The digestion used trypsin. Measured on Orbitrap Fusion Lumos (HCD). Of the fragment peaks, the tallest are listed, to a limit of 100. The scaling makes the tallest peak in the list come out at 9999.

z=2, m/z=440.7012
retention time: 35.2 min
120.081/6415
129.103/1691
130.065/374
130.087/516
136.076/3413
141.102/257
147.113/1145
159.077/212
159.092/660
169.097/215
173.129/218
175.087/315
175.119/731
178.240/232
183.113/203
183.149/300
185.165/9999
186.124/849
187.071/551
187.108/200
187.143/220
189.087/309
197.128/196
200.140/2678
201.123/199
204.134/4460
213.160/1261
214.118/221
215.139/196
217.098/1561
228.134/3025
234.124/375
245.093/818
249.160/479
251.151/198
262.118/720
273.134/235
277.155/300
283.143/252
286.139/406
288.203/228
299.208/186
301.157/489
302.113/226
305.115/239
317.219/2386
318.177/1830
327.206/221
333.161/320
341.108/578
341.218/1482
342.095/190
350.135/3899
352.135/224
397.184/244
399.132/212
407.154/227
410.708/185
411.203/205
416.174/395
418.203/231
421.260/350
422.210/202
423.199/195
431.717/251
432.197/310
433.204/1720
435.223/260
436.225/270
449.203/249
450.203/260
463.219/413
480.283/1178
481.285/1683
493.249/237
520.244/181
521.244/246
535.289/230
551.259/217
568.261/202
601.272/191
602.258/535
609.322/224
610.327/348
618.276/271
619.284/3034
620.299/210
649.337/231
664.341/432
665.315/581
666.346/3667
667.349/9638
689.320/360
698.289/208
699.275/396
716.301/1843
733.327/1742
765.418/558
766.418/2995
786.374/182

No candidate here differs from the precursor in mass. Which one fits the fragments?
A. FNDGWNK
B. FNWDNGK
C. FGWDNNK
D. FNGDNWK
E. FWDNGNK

B fits best. Matched b and y ions: 4 for A, 7 for B, 2 for C, 4 for D and 3 for E.

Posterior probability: 0.99
Annotated peaks:
  120.081 imm F
  129.103 y1-H2O+
  130.087 y1-NH3+
  147.113 y1+
  159.092 imm W
  186.124 y2-H2O+
  187.108 y2-NH3+
  204.134 y2+
  234.124 a2+
  245.093 b2-NH3+
  262.118 b2+
  318.177 y3+
  416.174 y4-NH3+
  433.204 y4+
  601.272 y5-H2O+
  602.258 y5-NH3+
  619.284 y5+
  716.301 y6-NH3+
  733.327 y6+